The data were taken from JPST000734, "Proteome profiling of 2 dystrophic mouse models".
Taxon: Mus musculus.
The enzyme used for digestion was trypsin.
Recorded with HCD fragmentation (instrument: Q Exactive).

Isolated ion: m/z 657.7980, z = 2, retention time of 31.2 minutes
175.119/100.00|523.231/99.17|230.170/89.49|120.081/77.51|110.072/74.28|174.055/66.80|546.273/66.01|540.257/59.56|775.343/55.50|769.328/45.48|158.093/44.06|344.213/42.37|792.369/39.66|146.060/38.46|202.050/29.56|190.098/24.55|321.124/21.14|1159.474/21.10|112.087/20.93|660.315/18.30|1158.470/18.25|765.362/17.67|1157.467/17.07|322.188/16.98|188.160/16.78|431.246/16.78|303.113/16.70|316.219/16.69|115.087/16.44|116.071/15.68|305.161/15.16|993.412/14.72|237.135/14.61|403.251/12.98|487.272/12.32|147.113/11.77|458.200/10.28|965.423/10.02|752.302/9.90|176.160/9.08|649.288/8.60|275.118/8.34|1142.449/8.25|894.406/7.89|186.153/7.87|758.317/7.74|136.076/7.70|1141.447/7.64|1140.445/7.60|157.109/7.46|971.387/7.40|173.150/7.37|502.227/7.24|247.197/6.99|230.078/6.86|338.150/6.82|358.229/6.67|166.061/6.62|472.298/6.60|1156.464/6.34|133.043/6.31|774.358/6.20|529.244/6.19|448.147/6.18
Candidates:
1) [TMT6plex]-NSDNDW[Dioxidation]FR (confidence 90%)
Calculated mass: 1313.5839 Da; Mass error: -1.9 ppm; Matched intensity: 59%; Bond coverage: 7 of 7; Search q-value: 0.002; Order not shown by the fragments: none
Peak annotations:
m/z 112.087: Imm-R-NH3
m/z 120.081: Imm-F
m/z 157.109: y1-H2O
m/z 158.093: y1-NH3
m/z 175.119: y1
m/z 230.078: internal DN
m/z 230.170: intact tag
m/z 305.161: y2-NH3
m/z 316.219: a1
m/z 322.188: y2
m/z 344.213: b1
m/z 403.251: a2
m/z 431.246: b2
m/z 448.147: internal NDW[Dioxidation]
m/z 523.231: y3-NH3
m/z 529.244: b3-NH3
m/z 540.257: y3
m/z 546.273: b3
m/z 649.288: p-NH3^2+
m/z 660.315: b4
m/z 752.302: y5-NH3
m/z 758.317: b5-NH3
m/z 769.328: y5
m/z 775.343: b5
m/z 965.423: a6
m/z 971.387: y7
m/z 993.412: b6